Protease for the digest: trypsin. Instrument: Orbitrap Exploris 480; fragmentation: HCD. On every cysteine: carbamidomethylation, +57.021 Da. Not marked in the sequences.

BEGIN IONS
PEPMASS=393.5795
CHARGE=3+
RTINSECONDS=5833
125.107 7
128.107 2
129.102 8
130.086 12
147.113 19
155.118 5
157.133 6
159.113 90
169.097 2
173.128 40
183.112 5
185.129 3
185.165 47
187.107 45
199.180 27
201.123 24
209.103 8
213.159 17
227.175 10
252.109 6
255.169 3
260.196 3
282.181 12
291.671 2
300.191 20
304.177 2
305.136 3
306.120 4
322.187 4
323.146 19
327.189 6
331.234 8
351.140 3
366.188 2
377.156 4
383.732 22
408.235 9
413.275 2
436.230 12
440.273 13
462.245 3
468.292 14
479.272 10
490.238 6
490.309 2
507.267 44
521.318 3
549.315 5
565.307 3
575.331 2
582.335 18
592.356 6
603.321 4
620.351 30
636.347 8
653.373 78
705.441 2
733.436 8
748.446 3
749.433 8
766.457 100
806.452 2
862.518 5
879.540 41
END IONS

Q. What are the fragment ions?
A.
y1-18: 129.10
y1-17: 130.09
y1: 147.11
int(LA-28): 157.13
int(SV-28): 159.11
int(SV-18): 169.10
a2: 173.13
b2-18: 183.11
int(LA): 185.13
int(VI-28): 185.17
int(SV): 187.11
int(IL-28): 199.18
b2: 201.12
int(HA): 209.10
int(VI): 213.16
int(IL): 227.18
int(NH): 252.11
y2: 260.20
b3-18: 282.18
y5(2+): 291.67
b3: 300.19
int(HAI): 322.19
int(ANH): 323.15
y6(2+): 327.19
y3: 331.23
y7(2+): 383.73
b4: 413.28
int(LANH): 436.23
y8(2+): 440.27
y4: 468.29
y5-17: 565.31
y5: 582.34
y6-17: 636.35
y6: 653.37
y7-17: 749.43
y7: 766.46
y8-17: 862.52
y8: 879.54

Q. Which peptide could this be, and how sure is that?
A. LSVILANHAIK
Estimated confidence: 0.99
Other possibilities: n/a

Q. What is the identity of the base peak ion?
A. m/z 766.457 is labelled y7, which refers to the last 7 residues (LANHAIK), charge 1+.

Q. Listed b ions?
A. b2, b3 and b4.

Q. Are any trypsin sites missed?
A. Count: 0.

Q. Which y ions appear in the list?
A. y1, y2, y3, y4, y5, y6, y7 and y8.